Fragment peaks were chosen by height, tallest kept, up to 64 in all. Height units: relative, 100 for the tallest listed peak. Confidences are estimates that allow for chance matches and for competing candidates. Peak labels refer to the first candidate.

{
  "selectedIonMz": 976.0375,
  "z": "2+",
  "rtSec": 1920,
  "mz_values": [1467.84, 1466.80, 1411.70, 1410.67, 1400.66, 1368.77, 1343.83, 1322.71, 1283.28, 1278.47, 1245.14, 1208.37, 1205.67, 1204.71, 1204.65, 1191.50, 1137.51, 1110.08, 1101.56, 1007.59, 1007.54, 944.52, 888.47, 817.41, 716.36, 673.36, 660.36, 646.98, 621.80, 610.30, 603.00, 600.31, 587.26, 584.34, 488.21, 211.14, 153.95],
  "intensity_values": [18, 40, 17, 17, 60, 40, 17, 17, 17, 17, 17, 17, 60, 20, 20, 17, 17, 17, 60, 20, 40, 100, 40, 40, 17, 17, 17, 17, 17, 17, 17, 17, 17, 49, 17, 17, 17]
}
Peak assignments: 944.52 y8; 1204.65 y10 +FL; 1466.80 y12 +VY; 584.34 b6; 1007.54 b9 +YFL
Top candidate: GLADKVYFLPVTPEFVR (probable, 90%)
Theoretical neutral mass: 1950.0615 Da; Cleavages seen: 4 of 16; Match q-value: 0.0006; Residues whose order the peaks leave open: G1-K5, F8-L9, P10-R17

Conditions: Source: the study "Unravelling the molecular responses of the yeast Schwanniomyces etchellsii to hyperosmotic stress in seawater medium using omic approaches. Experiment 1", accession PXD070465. The sample: organism: Schwanniomyces etchellsii; strain: CECT 11406; material: yeast cells. The protease here was trypsin. The instrument was TripleTOF 6600+.